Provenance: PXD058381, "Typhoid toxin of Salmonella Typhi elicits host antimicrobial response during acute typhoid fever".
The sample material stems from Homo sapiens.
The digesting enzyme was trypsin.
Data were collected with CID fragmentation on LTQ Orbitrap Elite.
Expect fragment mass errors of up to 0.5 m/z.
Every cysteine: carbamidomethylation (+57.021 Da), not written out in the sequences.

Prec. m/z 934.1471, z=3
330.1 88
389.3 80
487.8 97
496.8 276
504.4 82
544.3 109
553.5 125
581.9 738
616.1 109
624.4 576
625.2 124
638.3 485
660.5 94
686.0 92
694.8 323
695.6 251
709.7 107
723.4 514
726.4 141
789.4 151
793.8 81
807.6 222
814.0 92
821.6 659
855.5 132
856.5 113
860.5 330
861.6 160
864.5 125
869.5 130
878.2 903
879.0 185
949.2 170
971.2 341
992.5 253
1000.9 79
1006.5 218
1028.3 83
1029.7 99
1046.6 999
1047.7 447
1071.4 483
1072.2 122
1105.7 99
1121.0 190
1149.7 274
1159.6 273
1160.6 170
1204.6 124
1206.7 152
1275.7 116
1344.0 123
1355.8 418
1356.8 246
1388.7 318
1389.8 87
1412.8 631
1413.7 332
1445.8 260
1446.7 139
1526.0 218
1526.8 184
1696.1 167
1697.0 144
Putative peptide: [+27.9949]-ERGPEEEHLGILGPVIWAEVGDTIR (0.70)
Precursor neutral mass: 2799.419 Da
Fragment matches:
y9+: 1046.6
b16++: 878.2
b10++: 581.9
b15++: 821.6
y13+: 1412.8
b13++: 723.4
b11++: 638.3
b19++: 1071.4
y9+ iso1: 1047.7
y12+: 1355.8
b17++: 971.2
y13+ iso1: 1413.7
y8+: 860.5
b12++: 694.8
b12+: 1388.7
b8++: 496.8
y10+: 1159.6
b13+: 1445.8
b8+: 992.5
y12+ iso1: 1356.8
b18++: 1006.5
y14+: 1526.0
b20++: 1121.0
y14+ iso1: 1526.8
y10+ iso1: 1160.6
y16+: 1696.1
y8+ iso1: 861.6
b22++ or y22-H2O++: 1206.7
y7+: 789.4
y16+ iso1: 1697.0
b6+: 726.4
b13+ iso1: 1446.7
b7+: 855.5
b9++: 553.5
b11+: 1275.7
b9+: 1105.7
y6+: 660.5
b12-H2O++: 686.0
b12+ iso1: 1389.8
y4+: 504.4
y3+: 389.3